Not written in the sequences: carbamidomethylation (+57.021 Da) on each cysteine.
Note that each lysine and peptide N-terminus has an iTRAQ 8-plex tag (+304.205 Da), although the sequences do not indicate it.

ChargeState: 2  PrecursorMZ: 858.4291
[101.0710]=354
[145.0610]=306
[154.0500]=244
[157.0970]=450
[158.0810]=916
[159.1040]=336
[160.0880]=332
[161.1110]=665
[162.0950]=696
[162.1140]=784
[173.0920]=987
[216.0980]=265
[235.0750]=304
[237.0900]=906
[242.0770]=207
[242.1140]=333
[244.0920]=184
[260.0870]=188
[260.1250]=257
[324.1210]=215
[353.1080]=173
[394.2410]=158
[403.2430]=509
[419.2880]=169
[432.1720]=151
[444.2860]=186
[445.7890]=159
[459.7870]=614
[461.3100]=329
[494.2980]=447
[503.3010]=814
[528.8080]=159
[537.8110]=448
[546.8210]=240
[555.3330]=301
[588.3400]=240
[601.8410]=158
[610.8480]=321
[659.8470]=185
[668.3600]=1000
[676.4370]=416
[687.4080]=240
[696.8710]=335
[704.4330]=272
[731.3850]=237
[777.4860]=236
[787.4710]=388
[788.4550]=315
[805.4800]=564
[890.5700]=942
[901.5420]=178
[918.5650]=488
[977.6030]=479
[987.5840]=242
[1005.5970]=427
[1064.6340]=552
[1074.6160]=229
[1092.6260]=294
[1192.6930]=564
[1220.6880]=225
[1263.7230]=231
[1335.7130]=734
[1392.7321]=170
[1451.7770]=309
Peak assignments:
y2: 237.0900
y3: 324.1210
b1: 461.3100
b4: 704.4330
b5: 805.4800
b6: 918.5650
b7: 1005.5970
b7++: 503.3010
b8: 1092.6260
b8++: 546.8210
b9: 1220.6880
b9++: 610.8480
b10: 1335.7130
b10++: 668.3600
b11: 1392.7321
b11++: 696.8710
y2-CH4SO: 173.0920
y3-CH4SO: 260.1250
y5-CH4SO: 432.1720
b3-NH3: 588.3400
b4-NH3: 687.4080
b5-H2O: 787.4710
b5-NH3: 788.4550
b6-NH3: 901.5420
b7-H2O: 987.5840
b7-H2O++: 494.2980
b8-H2O: 1074.6160
b8-H2O++: 537.8110
b9-H2O++: 601.8410
b10-NH3++: 659.8470
b12-H2O++: 731.3850
a4: 676.4370
a5: 777.4860
a6: 890.5700
a7: 977.6030
a8: 1064.6340
a9: 1192.6930
internal GS: 145.0610
internal SQ: 216.0980
internal SM[Oxidation]: 235.0750
internal DGS-H2O: 242.0770
internal QD: 244.0920
internal DGS: 260.0870
Q immonium: 101.0710
Likeliest peptide: RGSVTLSSQDGSM[Oxidation]A
Posterior probability: 0.99
PTMs: oxidation on M13
Error: -1.5 ppm
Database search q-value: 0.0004
From protein: Uncharacterized protein (PHATRDRAFT_bd1649, B7S406)
Taxon: Phaeodactylum tricornutum
Measured neutral mass: 1714.844 Da

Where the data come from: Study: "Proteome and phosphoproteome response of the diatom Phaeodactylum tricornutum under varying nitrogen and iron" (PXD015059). Sample organism: Phaeodactylum tricornutum. Experimental condition: material: cells. Cleaved with trypsin. For these measurements the instrument was LTQ Orbitrap Velos.